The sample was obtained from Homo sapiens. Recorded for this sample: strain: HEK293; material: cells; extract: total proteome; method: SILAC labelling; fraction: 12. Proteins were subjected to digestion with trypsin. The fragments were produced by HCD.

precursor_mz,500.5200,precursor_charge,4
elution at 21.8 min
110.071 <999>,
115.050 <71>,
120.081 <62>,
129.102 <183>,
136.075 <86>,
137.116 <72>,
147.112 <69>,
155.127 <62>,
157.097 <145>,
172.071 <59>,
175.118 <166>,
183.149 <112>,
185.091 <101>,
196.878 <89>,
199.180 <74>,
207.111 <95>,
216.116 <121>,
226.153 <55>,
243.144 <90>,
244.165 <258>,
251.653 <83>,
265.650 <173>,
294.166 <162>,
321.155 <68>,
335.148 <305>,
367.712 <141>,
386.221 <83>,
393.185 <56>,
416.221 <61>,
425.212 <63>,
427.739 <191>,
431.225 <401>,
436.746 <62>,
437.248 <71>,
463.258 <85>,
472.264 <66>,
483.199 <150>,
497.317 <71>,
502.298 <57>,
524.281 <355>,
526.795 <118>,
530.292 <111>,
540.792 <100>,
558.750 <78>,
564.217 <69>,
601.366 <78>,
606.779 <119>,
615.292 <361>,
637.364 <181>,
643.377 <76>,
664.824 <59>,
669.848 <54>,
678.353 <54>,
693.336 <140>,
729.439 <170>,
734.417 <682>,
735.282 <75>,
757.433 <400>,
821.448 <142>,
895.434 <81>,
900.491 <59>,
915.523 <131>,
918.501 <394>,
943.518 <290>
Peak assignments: 110.07 is immonium H; 734.42 is y6; 431.23 is b3; 918.50 is y8; 524.28 is y4; 943.52 is b8; 427.74 is b7-H2O 2+; 637.36 is y5; 265.65 is b4 2+; 175.12 is y1; 294.17 is b2; 157.10 is internal-PS-CO; 821.45 is y7; 367.71 is y6 2+; 915.52 is a8; 216.12 is b3 2+; 530.29 is b4; 185.09 is internal-PS; 540.79 is b9 2+; 207.11 is b3-H2O 2+; 136.08 is immonium Y; 463.26 is b8-H2O 2+; 386.22 is b6 2+; 643.38 is b5; 437.25 is y3; 321.16 is y2-NH3; 472.26 is b8 2+; 436.75 is b7 2+; 900.49 is y8-H2O; 502.30 is a4; 393.19 is internal-AHPS; 678.35 is y12 2+; 669.85 is y12-NH3 2+
Possible identities: {"RHHVLQTAHPSPLSVYR as its M+1 isotope": "90%"}
Explained intensity: 61%; Cleavages seen: 14 of 16; Protein match: Uracil-DNA glycosylase (UNG, P13051); Protein's organism: Homo sapiens; Neutral mass: 1998.051 Da (M+1 peak); Order not fixed by the main ion series: R1-H2, V15-Y16